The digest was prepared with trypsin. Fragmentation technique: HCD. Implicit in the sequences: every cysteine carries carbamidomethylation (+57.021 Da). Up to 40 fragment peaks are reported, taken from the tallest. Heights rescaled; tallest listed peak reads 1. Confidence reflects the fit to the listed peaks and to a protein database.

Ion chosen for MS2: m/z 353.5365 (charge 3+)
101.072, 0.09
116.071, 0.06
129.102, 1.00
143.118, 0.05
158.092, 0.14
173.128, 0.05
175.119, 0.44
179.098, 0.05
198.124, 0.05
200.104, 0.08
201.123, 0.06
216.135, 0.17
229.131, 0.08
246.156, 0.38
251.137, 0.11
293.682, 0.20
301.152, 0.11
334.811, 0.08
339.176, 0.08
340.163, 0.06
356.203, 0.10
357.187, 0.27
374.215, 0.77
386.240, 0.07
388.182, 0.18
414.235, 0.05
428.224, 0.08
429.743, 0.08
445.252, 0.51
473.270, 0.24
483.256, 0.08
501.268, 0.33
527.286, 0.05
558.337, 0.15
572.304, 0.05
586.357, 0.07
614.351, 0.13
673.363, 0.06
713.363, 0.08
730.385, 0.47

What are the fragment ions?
[(175.119, "y1"), (246.156, "y2"), (374.215, "y3"), (445.252, "y4"), (558.337, "y5"), (673.363, "y6"), (730.385, "y7"), (429.743, "y8^2"), (201.123, "b2"), (386.240, "b4"), (501.268, "b5"), (251.137, "b5^2"), (614.351, "b6"), (158.092, "y1-NH3"), (229.131, "y2-NH3"), (356.203, "y3-H2O"), (357.187, "y3-NH3"), (179.098, "y3-NH3^2"), (428.224, "y4-NH3"), (713.363, "y7-NH3"), (483.256, "b5-H2O"), (173.128, "a2"), (473.270, "a5"), (586.357, "a6"), (198.124, "int. SK-H2O"), (200.104, "int. AQ"), (216.135, "int. SK"), (301.152, "int. KGD"), (388.182, "int. SKGD"), (414.235, "int. KGDI"), (101.072, "Imm-Q")]

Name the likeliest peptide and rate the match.
LSKGDIAQAR (very high)

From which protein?
Tolloid-like protein 1 (TLL1, O43897), residues 332 to 341 (not unique: other genes encoding it, 1).